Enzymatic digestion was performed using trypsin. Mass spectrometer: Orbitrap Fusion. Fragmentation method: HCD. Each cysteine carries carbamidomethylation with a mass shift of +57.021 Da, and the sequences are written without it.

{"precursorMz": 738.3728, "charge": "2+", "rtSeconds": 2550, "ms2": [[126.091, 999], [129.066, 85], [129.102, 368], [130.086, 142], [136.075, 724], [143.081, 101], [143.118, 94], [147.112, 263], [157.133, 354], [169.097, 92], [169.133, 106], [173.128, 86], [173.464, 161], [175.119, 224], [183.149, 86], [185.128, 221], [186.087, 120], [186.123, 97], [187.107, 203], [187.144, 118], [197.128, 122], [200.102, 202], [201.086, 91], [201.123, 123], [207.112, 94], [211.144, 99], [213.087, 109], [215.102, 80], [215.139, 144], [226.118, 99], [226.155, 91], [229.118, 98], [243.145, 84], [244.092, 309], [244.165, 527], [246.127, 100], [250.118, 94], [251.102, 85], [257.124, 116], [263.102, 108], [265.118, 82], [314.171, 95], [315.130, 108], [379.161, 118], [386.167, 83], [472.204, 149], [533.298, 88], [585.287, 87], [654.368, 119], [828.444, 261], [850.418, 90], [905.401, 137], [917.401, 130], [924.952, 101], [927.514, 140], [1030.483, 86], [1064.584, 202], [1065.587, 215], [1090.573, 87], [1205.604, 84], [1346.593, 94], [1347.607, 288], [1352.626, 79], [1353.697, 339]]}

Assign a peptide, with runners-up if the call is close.
AAGADYVGGDELIPK
Certainty: almost certain, 99%

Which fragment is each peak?
y1-H2O: 129.102
y1-NH3: 130.086
Y immonium: 136.075
b2: 143.081
y1: 147.112
b3: 200.102
y2-H2O: 226.155
int(GAD): 244.092
y2: 244.165
int(AGAD): 315.130
b5: 386.167
y8: 828.444
y9: 927.514
y10: 1090.573
y11: 1205.604

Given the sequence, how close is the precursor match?
The error is +0.5 ppm relative to the theoretical m/z of 738.3725.

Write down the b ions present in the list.
b2, b3 and b5.

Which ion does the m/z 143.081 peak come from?
m/z 143.081: b2, the first 2 residues (AA), charge 1+.